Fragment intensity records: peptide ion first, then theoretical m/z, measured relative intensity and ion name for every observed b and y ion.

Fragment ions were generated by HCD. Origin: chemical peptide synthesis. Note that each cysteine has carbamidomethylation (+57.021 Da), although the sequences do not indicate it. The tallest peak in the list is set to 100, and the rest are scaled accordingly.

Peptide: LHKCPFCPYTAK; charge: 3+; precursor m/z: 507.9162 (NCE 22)
pk 147.113 13 (y1)
pk 218.150 4 (y2)
pk 251.150 38 (b2)
pk 270.142 1 (b4^2+)
pk 290.160 8 (y5^2+)
pk 318.668 2 (b5^2+)
pk 319.198 3 (y3)
pk 370.176 5 (y6^2+)
pk 392.202 21 (b6^2+)
pk 472.217 44 (b7^2+)
pk 482.261 3 (y4)
pk 492.236 10 (y8^2+)
pk 539.276 4 (b4)
pk 572.252 8 (y9^2+)
pk 579.314 55 (y5)
pk 602.276 4 (b9^2+)
pk 636.299 100 (y10^2+)
pk 652.799 7 (b10^2+)
pk 688.318 19 (b11^2+)
pk 704.829 33 (y11^2+)
pk 739.344 20 (y6)
pk 783.397 2 (b6)
pk 886.413 1 (y7)
pk 943.428 2 (b7)
pk 983.466 4 (y8)
pk 1143.496 2 (y9)

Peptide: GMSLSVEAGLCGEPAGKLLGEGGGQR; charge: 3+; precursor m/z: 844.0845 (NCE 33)
pk 175.119 29 (y1)
pk 189.069 39 (b2)
pk 276.101 58 (b3)
pk 389.185 7 (b4)
pk 474.242 45 (y5)
pk 476.217 5 (b5)
pk 571.817 6 (y12^2+)
pk 603.284 12 (y6)
pk 620.344 55 (y13^2+)
pk 660.306 67 (y7)
pk 713.376 12 (y15^2+)
pk 773.390 52 (y8)
pk 793.391 23 (y16^2+)
pk 849.933 10 (y17^2+)
pk 878.444 37 (y18^2+)
pk 879.432 49 (b18^2+)
pk 886.474 41 (y9)
pk 913.963 36 (y19^2+)
pk 978.484 32 (y20^2+)
pk 1014.569 9 (y10)
pk 1028.018 10 (y21^2+)
pk 1029.006 32 (b21^2+)
pk 1071.591 40 (y11)
pk 1142.628 12 (y12)
pk 1239.680 100 (y13)
pk 1425.745 18 (y15)
pk 1585.775 9 (y16)

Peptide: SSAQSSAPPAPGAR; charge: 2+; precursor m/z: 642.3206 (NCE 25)
pk 175.071 2 (b2)
pk 175.119 1 (y1)
pk 246.108 2 (b3)
pk 246.156 1 (y2)
pk 303.178 1 (y3)
pk 333.190 4 (y7^2+)
pk 374.167 10 (b4)
pk 400.230 15 (y4)
pk 455.741 1 (y10^2+)
pk 461.199 5 (b5)
pk 471.267 1 (y5)
pk 519.770 4 (y11^2+)
pk 548.231 3 (b6)
pk 555.289 2 (y12^2+)
pk 568.320 5 (y6)
pk 598.805 1 (y13^2+)
pk 619.268 14 (b7)
pk 665.373 100 (y7)
pk 716.321 1 (b8)
pk 736.410 15 (y8)
pk 813.374 1 (b9)
pk 823.442 13 (y9)
pk 884.411 4 (b10)
pk 910.474 16 (y10)
pk 981.464 1 (b11)
pk 1038.533 1 (y11)
pk 1109.570 1 (y12)